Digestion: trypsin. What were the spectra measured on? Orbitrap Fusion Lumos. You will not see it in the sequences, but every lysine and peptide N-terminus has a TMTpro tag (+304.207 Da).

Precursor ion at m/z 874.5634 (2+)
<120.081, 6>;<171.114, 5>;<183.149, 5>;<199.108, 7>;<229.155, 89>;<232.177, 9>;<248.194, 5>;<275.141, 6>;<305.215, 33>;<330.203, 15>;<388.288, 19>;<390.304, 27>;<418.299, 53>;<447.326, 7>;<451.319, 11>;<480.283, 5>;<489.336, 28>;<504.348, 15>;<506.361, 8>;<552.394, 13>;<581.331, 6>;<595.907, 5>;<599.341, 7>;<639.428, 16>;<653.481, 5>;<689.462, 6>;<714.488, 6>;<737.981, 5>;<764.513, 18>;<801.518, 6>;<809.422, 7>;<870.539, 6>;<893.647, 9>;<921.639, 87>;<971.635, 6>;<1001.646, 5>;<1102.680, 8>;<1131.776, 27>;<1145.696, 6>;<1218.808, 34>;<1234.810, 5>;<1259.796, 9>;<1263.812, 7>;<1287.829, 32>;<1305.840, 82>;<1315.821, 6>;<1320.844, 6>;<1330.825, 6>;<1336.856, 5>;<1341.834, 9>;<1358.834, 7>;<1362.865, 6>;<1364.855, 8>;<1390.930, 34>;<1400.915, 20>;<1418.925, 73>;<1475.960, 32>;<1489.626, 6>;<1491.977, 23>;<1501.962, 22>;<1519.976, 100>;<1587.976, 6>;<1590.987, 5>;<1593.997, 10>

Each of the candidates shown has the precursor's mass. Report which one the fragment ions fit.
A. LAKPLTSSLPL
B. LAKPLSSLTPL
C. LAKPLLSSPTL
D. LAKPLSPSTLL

Answer: B, LAKPLSSLTPL. Series b and y, matched ions: 8 for A, 12 for B, 8 for C and 7 for D.

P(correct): 90%
Other contenders: IAKPLSSLTPL, 10%
Fragment annotation for the first candidate: 171.114 internal TP-CO | 199.108 internal TP | 229.155 y2 | 305.215 whole tag | 330.203 y3 | 390.304 a1 | 418.299 b1 | 489.336 b2 | 504.348 internal AK | 599.341 y6-H2O | 714.488 internal AKPL | 893.647 a3 | 921.639 b3 | 1131.776 b5 | 1218.808 b6 | 1259.796 y9 | 1287.829 b7-H2O | 1305.840 b7 | 1330.825 y10 | 1390.930 a8 | 1400.915 b8-H2O | 1418.925 b8 | 1491.977 a9 | 1501.962 b9-H2O | 1519.976 b9